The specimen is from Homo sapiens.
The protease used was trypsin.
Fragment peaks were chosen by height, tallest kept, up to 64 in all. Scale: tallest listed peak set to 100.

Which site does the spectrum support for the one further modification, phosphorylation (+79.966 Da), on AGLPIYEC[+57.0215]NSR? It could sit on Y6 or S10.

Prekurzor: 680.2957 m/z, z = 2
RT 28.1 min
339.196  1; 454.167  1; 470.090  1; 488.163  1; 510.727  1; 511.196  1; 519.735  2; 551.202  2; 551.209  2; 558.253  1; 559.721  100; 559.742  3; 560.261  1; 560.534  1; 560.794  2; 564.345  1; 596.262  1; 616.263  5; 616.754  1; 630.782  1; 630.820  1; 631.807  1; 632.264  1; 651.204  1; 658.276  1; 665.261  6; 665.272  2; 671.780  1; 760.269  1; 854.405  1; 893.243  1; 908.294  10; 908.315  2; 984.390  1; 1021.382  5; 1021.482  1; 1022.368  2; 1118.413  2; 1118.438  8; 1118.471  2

Y6, not S10, is consistent with y5 at 665.272 and b8 at 984.390. The residue carrying it is Y6: AGLPIY[+79.9663]EC[+57.0215]NSR.

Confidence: 99%
Marked peaks: y5 (665.272), y6 (908.294), y7 (1021.382), y7(2+) (511.196), y8 (1118.438), y8(2+) (559.721), y9(2+) (616.263), b8 (984.390), y8-NH3(2+) (551.209), p-NH3(2+) (671.780)